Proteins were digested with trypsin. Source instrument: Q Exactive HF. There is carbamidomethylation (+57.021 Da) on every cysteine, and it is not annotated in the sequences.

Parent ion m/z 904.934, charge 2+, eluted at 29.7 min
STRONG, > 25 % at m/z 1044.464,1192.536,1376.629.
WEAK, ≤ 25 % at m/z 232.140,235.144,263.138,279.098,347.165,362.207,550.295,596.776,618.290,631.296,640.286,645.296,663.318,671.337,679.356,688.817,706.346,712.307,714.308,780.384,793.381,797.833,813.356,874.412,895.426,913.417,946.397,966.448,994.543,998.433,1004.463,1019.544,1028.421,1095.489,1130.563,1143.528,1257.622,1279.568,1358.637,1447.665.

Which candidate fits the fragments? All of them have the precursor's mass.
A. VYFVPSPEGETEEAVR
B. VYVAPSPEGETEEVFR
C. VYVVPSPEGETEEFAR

Candidate B. A count of matched b and y ions gives 1 for A, 13 for B and 3 for C.

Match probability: 0.99
Identified fragments:
ion	m/z
a2+	235.144
b2+	263.138
b3+	362.207
y4+	550.295
y10++	596.776
y11++	640.286
y12++	688.817
y6+	780.384
y8+	966.448
y9+	1095.489
y10+	1192.536
y11+	1279.568
y12+	1376.629
y13+	1447.665